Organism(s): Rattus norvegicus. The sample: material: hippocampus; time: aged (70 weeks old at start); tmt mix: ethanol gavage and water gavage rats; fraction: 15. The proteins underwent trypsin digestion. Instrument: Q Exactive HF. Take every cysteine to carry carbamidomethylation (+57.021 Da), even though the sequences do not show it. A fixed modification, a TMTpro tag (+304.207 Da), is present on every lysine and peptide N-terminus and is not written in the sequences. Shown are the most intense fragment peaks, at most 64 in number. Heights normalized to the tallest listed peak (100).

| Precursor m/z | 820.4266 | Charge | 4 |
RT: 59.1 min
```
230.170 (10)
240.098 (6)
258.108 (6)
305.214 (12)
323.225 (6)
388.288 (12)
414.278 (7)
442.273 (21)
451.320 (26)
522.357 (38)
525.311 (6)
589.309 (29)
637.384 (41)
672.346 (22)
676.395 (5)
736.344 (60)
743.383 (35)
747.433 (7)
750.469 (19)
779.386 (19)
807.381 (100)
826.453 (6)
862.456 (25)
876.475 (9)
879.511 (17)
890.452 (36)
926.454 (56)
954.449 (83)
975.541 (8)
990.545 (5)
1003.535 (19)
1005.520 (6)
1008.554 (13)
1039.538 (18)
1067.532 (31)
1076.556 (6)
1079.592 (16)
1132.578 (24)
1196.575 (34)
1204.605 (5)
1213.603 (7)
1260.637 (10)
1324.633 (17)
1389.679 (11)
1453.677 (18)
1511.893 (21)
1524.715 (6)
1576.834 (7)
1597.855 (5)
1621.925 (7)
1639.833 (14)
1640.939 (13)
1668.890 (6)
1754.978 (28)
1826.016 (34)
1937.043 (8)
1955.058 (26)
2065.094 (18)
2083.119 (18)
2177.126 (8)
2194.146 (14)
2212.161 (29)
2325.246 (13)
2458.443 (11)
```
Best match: HM(+15.99)M(+15.99)AFIEQEANEKAEEIDAK - high
Mods: oxidation on M2 and oxidation on M3; Calculated monoisotopic mass: 3277.6781 Da; Precursor mass error: -0.2 ppm; Share of listed intensity explained: 87%; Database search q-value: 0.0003
Peak annotations:
- y1, 451.32
- y2, 522.36
- y3, 637.38
- y4, 750.47
- y5, 879.51
- y6, 1008.55
- y7, 1079.59
- y8, 1511.89
- y9, 1640.94
- y10, 1754.98
- y11, 1826.02
- y12, 1955.06
- y13, 2083.12
- y14, 2212.16
- y15, 2325.25
- b1, 442.27
- b2, 589.31
- b3, 736.34
- b4, 807.38
- b5, 954.45
- b6, 1067.53
- b7, 1196.58
- b8, 1324.63
- b9, 1453.68
- b10, 1524.72
- y6-H2O, 990.55
- y12-H2O, 1937.04
- y13-H2O, 2065.09
- y14-H2O, 2194.15
- b2-CH4SO, 525.31
- b3-CH4SO, 672.35
- b4-CH4SO, 743.38
- b5-CH4SO, 890.45
- b6-CH4SO, 1003.54
- b7-CH4SO, 1132.58
- b8-CH4SO, 1260.64
- b9-CH4SO, 1389.68
- a1, 414.28
- a4, 779.39
- a5, 926.45
- a6, 1039.54
- int EQ-H2O, 240.10
- int EQ, 258.11
- int NEK, 676.40
- int ANEK, 747.43
- tag ion, 305.21